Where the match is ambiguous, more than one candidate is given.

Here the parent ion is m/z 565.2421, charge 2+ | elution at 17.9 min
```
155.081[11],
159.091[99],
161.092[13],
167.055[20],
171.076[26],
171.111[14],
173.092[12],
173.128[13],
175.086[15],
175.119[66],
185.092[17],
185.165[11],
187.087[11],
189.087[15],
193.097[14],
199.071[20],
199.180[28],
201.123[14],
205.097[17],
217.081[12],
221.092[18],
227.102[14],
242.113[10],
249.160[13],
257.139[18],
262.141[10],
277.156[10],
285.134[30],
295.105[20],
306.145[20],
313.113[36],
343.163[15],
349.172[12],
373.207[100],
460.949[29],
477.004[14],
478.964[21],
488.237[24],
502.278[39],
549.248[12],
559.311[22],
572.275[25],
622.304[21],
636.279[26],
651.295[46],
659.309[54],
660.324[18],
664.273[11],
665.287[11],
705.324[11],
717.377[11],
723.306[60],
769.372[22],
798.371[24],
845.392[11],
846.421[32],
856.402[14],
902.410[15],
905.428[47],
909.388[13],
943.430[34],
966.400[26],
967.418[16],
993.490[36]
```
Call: YGWSANM[+15.9949]ER
Estimated confidence: 0.99
Other contenders: -
Theoretical neutral mass: 1128.4658 Da | Error: +3.4 ppm | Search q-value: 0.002 | Precursor neutral mass: 1128.470 Da
Interpreted peaks:
159.09  Imm-W
175.12  y1
193.10  a2
221.09  b2
572.28  y5-CH4SO
636.28  y5
659.31  y6-CH4SO
723.31  y6
845.39  y7-CH4SO
902.41  y8-CH4SO
909.39  y7
966.40  y8
Probable co-eluting peptide: HFEASPLSDK, charge 2, m/z 565.78; its peaks: y2 262.14, b2 285.13, y3 349.17, y5 559.31, y7 717.38, y8 846.42, y9 993.49

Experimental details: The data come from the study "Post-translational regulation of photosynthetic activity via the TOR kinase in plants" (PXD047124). The biological material was derived from Nicotiana benthamiana. Sample details: material: leaf; treatment: biotin labelling; time: 2 h; extract: streptavidin enrichment of biotinylated proteins. Peptides were produced with trypsin as the protease. Acquired on Q Exactive with HCD.